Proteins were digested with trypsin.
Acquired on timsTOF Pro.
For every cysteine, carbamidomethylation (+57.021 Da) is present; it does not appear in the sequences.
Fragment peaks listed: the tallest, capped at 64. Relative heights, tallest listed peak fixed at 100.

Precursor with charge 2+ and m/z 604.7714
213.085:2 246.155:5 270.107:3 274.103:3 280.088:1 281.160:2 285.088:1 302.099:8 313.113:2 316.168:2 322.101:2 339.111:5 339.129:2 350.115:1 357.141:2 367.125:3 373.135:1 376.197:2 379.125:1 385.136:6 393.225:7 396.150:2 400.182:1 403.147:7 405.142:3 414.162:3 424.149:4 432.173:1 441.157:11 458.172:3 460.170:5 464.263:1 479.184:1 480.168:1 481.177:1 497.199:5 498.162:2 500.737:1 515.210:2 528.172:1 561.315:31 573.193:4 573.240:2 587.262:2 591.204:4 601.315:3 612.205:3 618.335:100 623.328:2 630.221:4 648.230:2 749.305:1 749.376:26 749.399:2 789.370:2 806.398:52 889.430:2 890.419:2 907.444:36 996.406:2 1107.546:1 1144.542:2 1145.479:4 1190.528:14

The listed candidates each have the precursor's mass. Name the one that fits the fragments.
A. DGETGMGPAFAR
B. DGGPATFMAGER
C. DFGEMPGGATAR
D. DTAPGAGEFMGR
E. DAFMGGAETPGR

DGETGMGPAFAR, listed as A.

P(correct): 99%
Peak labels: y2 246.155; a3 274.103; b3 302.099; int PAF 316.168; y3-NH3 376.197; b4-H2O 385.136; y3 393.225; b4 403.147; a5 432.173; b5 460.170; y4 464.263; y5 561.315; b6-H2O 573.193; b6 591.204; y6-NH3 601.315; y6 618.335; b7-H2O 630.221; b7 648.230; y7 749.376; y8-NH3 789.370; y8 806.398; y9-H2O 889.430; y9-NH3 890.419; y9 907.444